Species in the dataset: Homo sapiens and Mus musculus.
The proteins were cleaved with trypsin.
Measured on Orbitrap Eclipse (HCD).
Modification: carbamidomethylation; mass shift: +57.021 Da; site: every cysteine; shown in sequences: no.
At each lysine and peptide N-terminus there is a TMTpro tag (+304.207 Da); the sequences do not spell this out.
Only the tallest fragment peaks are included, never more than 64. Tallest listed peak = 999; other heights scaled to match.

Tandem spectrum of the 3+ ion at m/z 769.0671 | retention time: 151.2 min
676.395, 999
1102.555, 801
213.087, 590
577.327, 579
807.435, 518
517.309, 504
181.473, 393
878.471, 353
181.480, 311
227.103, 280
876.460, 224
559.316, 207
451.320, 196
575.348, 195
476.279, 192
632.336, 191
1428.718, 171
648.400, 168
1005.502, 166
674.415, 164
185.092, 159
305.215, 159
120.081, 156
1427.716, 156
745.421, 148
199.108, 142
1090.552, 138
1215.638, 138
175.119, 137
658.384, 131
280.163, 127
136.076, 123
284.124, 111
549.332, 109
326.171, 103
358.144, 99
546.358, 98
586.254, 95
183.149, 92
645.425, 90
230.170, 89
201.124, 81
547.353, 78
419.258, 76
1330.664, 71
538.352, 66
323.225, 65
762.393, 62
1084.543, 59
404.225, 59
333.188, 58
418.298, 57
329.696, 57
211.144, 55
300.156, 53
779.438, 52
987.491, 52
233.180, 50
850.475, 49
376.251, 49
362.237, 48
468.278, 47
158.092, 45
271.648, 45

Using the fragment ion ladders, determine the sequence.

Precursor m/z 769.0671 at 3+ works out to 2304.179 Da neutral mass.

Reading from the C-terminal end, the y series starts at water plus a proton (19.018):
y1 175.119: +156.101 = R
y3 333.188: +158.069 = a gap that could be A + S, or G + T
y4 404.225: +71.037 = A
y5 517.309: +113.084 = L/I
y6 632.336: +115.027 = D
y7 745.421: +113.085 = L/I
y8 876.460: +131.039 = M
y9 1005.502: +129.042 = E
y10 1102.555: +97.053 = P
y11 1215.638: +113.083 = L/I
y12 1330.664: +115.026 = D
y13 1427.716: +97.052 = P
How far from the last y ion to MH+? 877.47 = an unresolved gap

b ladder (N-terminus first), start = proton (1.007):
b1 419.258: +418.251 = N with the terminal +304.21
b2 476.279: +57.021 = G
b3 577.327: +101.048 = T
b4 676.395: +99.068 = V
b5 807.435: +131.040 = M
b6 878.471: +71.036 = A
b8 1090.552: +212.081 = a gap that could be D + P

Reading, N- to C-terminus: NGTVMAPDLPEMLDLA[158.069 Da]R (unresolved stretches are given as masses). Any L could be I.

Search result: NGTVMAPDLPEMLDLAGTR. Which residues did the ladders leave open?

158.069: GT, 158.069 by calculation
The whole peptide comes to 2304.178 Da, against 2304.179 measured.

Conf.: high
Peak labels: y_1-NH3 158.092; y_1 175.119; int LP-CO 183.149; int PD-CO 185.092; int PE-CO 199.108; int TV 201.124; int LP 211.144; int PD 213.087; int PE 227.103; int APD 284.124; int DLA 300.156; intact tag 305.215; int PDL 326.171; y_3 333.188; int PEM 358.144; y_4 404.225; b_1 419.258; b_2 476.279; y_5 517.309; a_3 549.332; b_3-H2O 559.316; b_3 577.327; int PEMLD 586.254; y_6 632.336; a_4 648.400; b_4-H2O 658.384; b_4 676.395; y_7 745.421; a_5 779.438; b_5 807.435; a_6 850.475; y_8 876.460; b_6 878.471; y_9-H2O 987.491; y_9 1005.502; y_10-H2O 1084.543; b_8 1090.552; y_10 1102.555; y_11 1215.638; y_12 1330.664; y_13 1427.716; y_13+i 1428.718